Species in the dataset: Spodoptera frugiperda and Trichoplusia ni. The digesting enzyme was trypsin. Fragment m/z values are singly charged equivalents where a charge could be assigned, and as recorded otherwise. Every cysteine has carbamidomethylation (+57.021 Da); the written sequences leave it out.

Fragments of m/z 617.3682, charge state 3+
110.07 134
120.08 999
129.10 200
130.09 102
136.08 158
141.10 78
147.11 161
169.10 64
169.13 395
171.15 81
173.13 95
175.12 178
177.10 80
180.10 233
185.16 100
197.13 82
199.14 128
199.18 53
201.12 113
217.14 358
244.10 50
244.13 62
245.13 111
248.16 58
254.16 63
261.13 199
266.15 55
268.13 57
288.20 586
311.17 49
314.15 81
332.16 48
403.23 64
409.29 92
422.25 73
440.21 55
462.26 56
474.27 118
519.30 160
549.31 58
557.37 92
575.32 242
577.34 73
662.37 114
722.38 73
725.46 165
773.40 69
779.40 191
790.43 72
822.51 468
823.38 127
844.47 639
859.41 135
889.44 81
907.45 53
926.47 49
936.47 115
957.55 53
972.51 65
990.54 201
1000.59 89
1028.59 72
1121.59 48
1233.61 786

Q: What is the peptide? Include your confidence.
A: PRPAPPLDLAPPAPTLVK (0.99)

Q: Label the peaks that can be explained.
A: [(147.11, "y1"), (557.37, "y5"), (725.46, "y7"), (822.51, "y8"), (254.16, "b2"), (422.25, "b4"), (519.30, "b5"), (844.47, "b8"), (957.55, "b9"), (1028.59, "b10"), (129.10, "y1-H2O"), (130.09, "y1-NH3"), (1000.59, "a10"), (266.15, "int PAP"), (577.34, "int PPAPTL")]

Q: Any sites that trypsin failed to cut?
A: It has none.

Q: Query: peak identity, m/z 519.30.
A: m/z 519.30 is b5: the first 5 residues (PRPAP), charge 1+.

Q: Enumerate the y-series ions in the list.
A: y1, y5, y7 and y8.

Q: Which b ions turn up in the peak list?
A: b2, b4, b5, b8, b9 and b10.